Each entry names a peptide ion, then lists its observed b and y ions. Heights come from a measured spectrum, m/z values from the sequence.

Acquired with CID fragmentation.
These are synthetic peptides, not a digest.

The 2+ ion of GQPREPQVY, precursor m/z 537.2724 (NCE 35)
182.081=33 <y1>
186.087=75 <b2>
220.124=1 <b4++>
281.150=60 <y2>
283.140=1 <b3>
284.646=1 <b5++>
333.172=2 <b6++>
396.206=4 <y6++>
397.201=39 <b7++>
409.208=3 <y3>
439.241=28 <b4>
444.732=373 <y7++>
446.735=999 <b8++>
506.261=54 <y4>
508.762=3 <y8++>
568.284=51 <b5>
635.304=11 <y5>
665.337=5 <b6>
791.405=4 <y6>
793.395=104 <b7>
888.457=359 <y7>
892.464=56 <b8>

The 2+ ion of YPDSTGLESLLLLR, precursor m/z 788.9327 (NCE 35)
261.123=32 <b2>
288.203=118 <y2>
376.150=161 <b3>
401.287=216 <y3>
422.269=6 <y7++>
463.182=71 <b4>
478.811=6 <y8++>
507.321=3 <y9++>
514.371=220 <y4>
557.845=10 <y10++>
564.230=58 <b5>
601.361=5 <y11++>
621.251=38 <b6>
627.455=145 <y5>
707.401=999 <y13++>
714.487=540 <y6>
734.336=92 <b7>
843.530=595 <y7>
863.378=128 <b8>
950.410=22 <b9>
956.614=238 <y8>
1013.635=888 <y9>
1063.494=49 <b10>
1114.683=407 <y10>
1176.578=89 <b11>
1201.715=345 <y11>
1289.662=55 <b12>
1316.742=354 <y12>
1402.746=46 <b13>
1413.795=22 <y13>

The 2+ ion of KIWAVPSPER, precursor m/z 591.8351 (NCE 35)
175.119=11 <y1>
242.186=49 <b2>
293.153=13 <y5++>
304.162=3 <y2>
342.687=4 <y6++>
348.216=1 <b6++>
378.206=1 <y7++>
401.214=21 <y3>
428.266=55 <b3>
440.258=14 <b8++>
471.246=34 <y8++>
488.246=21 <y4>
499.303=87 <b4>
527.788=19 <y9++>
585.299=999 <y5>
598.371=188 <b5>
684.367=198 <y6>
695.424=15 <b6>
755.405=198 <y7>
782.456=14 <b7>
879.509=3 <b8>
941.484=485 <y8>
1008.551=31 <b9>
1054.568=178 <y9>

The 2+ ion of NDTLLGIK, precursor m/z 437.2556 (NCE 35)
147.113=202 <y1>
230.077=351 <b2>
260.197=57 <y2>
272.197=14 <y5++>
317.218=632 <y3>
322.721=26 <y6++>
331.125=214 <b3>
380.234=160 <y7++>
430.302=463 <y4>
444.209=21 <b4>
543.386=642 <y5>
557.293=118 <b5>
614.314=25 <b6>
644.434=999 <y6>
727.398=205 <b7>
759.461=287 <y7>

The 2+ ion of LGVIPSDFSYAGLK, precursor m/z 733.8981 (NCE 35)
270.181=109 <b3>
317.218=3 <y3>
383.265=110 <b4>
388.255=4 <y4>
480.318=6 <b5>
542.769=68 <y10++>
551.319=5 <y5>
567.350=4 <b6>
599.311=74 <y11++>
638.351=6 <y6>
648.845=3 <y12++>
677.356=6 <y13++>
682.377=10 <b7>
785.419=18 <y7>
829.445=4 <b8>
900.446=11 <y8>
916.477=2 <b9>
987.478=22 <y9>
1079.541=2 <b10>
1084.531=999 <y10>
1150.578=3 <b11>
1197.615=32 <y11>
1207.599=2 <b12>
1296.683=2 <y12>
1320.683=8 <b13>
1353.705=1 <y13>

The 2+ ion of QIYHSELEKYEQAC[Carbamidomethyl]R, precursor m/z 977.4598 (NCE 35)
335.150=49 <y2>
405.213=24 <b3>
406.187=117 <y3>
436.219=1 <b7++>
477.727=17 <y7++>
534.245=446 <y4>
542.248=138 <y8++>
542.272=138 <b4>
629.304=66 <b5>
646.320=37 <b10++>
663.288=445 <y5>
663.311=445 <y10++>
706.827=45 <y11++>
710.841=11 <b11++>
758.347=135 <b6>
775.357=675 <y12++>
810.389=16 <b13++>
826.351=984 <y6>
871.431=150 <b7>
890.404=29 <b14++>
913.431=613 <y14++>
954.446=999 <y7>
1000.473=177 <b8>
1083.489=562 <y8>
1128.568=71 <b9>
1196.573=539 <y9>
1291.632=35 <b10>
1325.615=270 <y10>
1412.647=746 <y11>
1420.674=136 <b11>
1548.733=29 <b12>
1549.706=221 <y12>
1712.770=119 <y13>
1779.801=21 <b14>

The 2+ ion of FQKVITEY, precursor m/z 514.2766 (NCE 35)
182.081=432 <y1>
276.134=473 <b2>
311.124=138 <y2>
359.218=59 <b6++>
404.229=88 <b3>
412.171=331 <y3>
423.740=999 <b7++>
440.742=46 <y7++>
503.298=150 <b4>
525.255=45 <y4>
616.382=646 <b5>
624.324=128 <y5>
717.429=767 <b6>
752.419=852 <y6>
846.472=701 <b7>
880.477=51 <y7>

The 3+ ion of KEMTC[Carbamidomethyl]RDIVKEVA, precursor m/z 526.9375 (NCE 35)
189.123=36 <y2>
195.096=12 <b3++>
258.145=15 <b2>
273.168=2 <y5++>
318.166=12 <y3>
325.635=6 <b5++>
387.224=8 <y7++>
389.185=12 <b3>
446.261=64 <y4>
461.199=74 <b7++>
517.742=162 <b8++>
545.290=43 <y9++>
545.329=43 <y5>
567.276=286 <b9++>
595.814=76 <y10++>
631.323=279 <b10++>
650.264=10 <b5>
658.413=43 <y6>
661.334=422 <y11++>
695.844=135 <b11++>
725.855=999 <y12++>
745.379=102 <b12++>
773.440=9 <y7>
806.365=2 <b6>
921.392=6 <b7>
929.541=2 <y8>
1034.476=5 <b8>
1089.572=1 <y9>
1133.544=26 <b9>
1190.620=1 <y10>
1321.660=1 <y11>

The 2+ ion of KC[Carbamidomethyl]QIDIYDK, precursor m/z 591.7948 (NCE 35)
262.140=35 <y2>
265.641=2 <b4++>
289.133=27 <b2>
323.155=6 <b5++>
327.161=7 <y5++>
417.191=18 <b3>
425.203=54 <y3>
447.732=13 <y7++>
461.229=18 <b7++>
518.742=73 <b8++>
527.747=111 <y8++>
530.276=95 <b4>
538.287=999 <y4>
645.302=102 <b5>
653.314=63 <y5>
758.387=53 <b6>
766.398=50 <y6>
894.457=68 <y7>
921.450=41 <b7>
1036.477=100 <b8>
1054.487=212 <y8>

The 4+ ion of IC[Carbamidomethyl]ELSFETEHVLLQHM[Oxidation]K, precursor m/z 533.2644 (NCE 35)
187.093=17 <y4+++>
216.107=12 <y3++>
262.483=48 <y6+++>
274.122=259 <b2>
280.136=14 <y4++>
294.148=77 <y2>
295.506=18 <y7+++>
341.192=43 <y8+++>
384.206=15 <y9+++>
393.221=26 <y6++>
403.165=220 <b3>
417.889=96 <y10+++>
431.207=146 <y3>
442.755=49 <y7++>
509.926=350 <y12+++>
511.284=250 <y8++>
516.249=300 <b4>
538.936=97 <y13+++>
559.266=79 <y4>
575.805=151 <y9++>
576.631=198 <y14+++>
603.281=109 <b5>
612.970=46 <b15+++>
619.645=153 <y15+++>
623.774=23 <b10++>
626.329=803 <y10++>
672.350=82 <y5>
672.989=999 <y16+++>
673.308=999 <b11++>
690.851=772 <y11++>
729.850=43 <b12++>
750.349=116 <b6>
764.385=446 <y12++>
785.434=54 <y6>
786.392=47 <b13++>
807.901=590 <y13++>
850.422=19 <b14++>
864.443=246 <y14++>
879.392=29 <b7>
884.502=25 <y7>
928.964=7 <y15++>
980.439=4 <b8>
992.469=2 <b16++>
1021.561=5 <y8>
1109.482=1 <b9>
1150.604=2 <y9>
1345.609=4 <b11>
1458.693=2 <b12>

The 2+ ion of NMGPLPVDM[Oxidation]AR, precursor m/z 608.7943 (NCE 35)
175.119=2 <y1>
246.091=145 <b2>
246.156=145 <y2>
303.112=95 <b3>
304.147=11 <y5++>
352.673=91 <y6++>
393.191=40 <y3>
400.165=8 <b4>
409.215=46 <y7++>
457.742=126 <y8++>
486.253=617 <y9++>
508.218=114 <y4>
513.249=302 <b5>
551.773=165 <y10++>
704.340=999 <y6>
709.370=219 <b7>
817.424=38 <y7>
824.397=22 <b8>
914.476=435 <y8>
971.432=534 <b9>
971.498=534 <y9>
1042.470=11 <b10>
1102.538=1 <y10>

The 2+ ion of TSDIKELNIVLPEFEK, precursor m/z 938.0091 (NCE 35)
304.114=28 <b3>
423.224=90 <y3>
545.293=56 <b5>
552.266=46 <y4>
601.345=28 <y10++>
649.319=999 <y5>
662.380=10 <b12++>
674.336=98 <b6>
729.914=130 <y12++>
762.403=543 <y6>
786.456=333 <y13++>
787.420=125 <b7>
843.969=61 <y14++>
861.472=384 <y7>
901.463=90 <b8>
974.556=289 <y8>
1014.547=102 <b9>
1088.599=257 <y9>
1113.615=300 <b10>
1201.683=224 <y10>
1226.699=658 <b11>
1323.752=21 <b12>
1330.725=584 <y11>
1452.794=28 <b13>
1458.820=160 <y12>
1599.863=52 <b14>
1728.905=68 <b15>